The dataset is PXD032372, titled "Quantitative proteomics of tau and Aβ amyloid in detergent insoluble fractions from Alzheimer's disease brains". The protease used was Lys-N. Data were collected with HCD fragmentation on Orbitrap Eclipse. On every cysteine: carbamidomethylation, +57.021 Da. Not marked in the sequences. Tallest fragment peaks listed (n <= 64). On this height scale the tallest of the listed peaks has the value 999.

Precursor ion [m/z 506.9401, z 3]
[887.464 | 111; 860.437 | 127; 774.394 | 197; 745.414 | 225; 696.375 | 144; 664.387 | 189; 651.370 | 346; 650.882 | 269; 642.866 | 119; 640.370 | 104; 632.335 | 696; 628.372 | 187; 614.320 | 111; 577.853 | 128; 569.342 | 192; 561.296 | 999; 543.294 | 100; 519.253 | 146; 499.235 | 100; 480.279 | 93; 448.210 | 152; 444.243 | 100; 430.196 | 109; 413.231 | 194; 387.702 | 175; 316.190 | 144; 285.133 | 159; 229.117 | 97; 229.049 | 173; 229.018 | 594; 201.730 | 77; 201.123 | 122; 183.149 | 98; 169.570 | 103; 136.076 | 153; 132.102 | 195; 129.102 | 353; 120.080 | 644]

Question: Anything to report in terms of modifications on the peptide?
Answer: Nope.

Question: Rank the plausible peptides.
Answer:
- KFHFVDLAGSERL (confidence 99%)

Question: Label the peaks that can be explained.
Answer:
120.080	immonium F
132.102	y(1)
201.123	internal DL-CO
229.117	internal DL
285.133	internal FH
387.702	b(6)^2+
413.231	b(3)
444.243	b(7)^2+
543.294	y(5)-H2O
561.296	y(5)
614.320	y(6)-H2O
632.335	y(6)
745.414	y(7)
774.394	b(6)
860.437	y(8)
887.464	b(7)

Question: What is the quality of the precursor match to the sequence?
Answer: Calculated m/z 506.9403 implies an error of -0.4 ppm.